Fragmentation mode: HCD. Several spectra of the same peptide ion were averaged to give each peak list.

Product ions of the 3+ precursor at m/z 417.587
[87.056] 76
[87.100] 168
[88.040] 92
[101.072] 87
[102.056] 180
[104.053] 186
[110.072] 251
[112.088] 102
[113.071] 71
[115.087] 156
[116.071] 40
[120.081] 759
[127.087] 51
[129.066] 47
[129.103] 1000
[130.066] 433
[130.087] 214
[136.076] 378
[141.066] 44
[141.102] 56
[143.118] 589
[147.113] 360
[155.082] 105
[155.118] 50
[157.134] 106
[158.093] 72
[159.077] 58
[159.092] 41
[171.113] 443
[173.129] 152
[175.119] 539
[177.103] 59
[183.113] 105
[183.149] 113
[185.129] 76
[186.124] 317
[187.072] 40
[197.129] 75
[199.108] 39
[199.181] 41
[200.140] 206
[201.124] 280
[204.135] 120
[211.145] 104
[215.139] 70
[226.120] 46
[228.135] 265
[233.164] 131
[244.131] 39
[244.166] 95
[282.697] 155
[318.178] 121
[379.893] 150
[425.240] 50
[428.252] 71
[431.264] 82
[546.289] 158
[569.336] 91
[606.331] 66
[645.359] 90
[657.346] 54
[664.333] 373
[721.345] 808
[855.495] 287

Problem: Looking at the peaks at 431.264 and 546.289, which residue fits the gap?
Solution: The match is aspartate (D): gap 115.025, residue mass 115.027.

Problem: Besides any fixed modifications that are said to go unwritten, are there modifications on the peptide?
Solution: No, there is none to report.

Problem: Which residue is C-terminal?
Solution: Residue: lysine (K).

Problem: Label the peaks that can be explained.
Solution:
  147.113 y1+ +K
  204.135 y2+ +G
  318.178 y3+ +N
  431.264 y4+ +I
  546.289 y5+ +D
  645.359 y6+ +V
  855.495 y8+ +PL
  428.252 y8++
  569.336 y11++ +PGK
  379.893 y11+++
  211.145 b2+ +LP
  129.103 y1-H2O+
  130.087 y1-NH3+
  186.124 y2-H2O+
  183.149 a2+
  87.056 imm N
  88.040 imm D

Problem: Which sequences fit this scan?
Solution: LPGKPLVDINGK
Confidence: 99%